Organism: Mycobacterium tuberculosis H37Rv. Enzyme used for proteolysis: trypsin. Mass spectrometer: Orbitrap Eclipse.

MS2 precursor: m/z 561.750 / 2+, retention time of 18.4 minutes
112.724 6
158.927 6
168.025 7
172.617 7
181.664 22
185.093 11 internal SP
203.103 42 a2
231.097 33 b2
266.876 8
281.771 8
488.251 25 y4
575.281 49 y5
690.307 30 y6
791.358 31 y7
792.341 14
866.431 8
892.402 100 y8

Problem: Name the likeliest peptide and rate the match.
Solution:
1) TETTDSPSER 0.99

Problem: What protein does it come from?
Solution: Signal peptidase I (lepB, P9WKA1), residues 2 to 11.

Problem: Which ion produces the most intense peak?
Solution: At m/z 892.402 the ion is y8, which denotes the last 8 residues (TTDSPSER), charge 1+.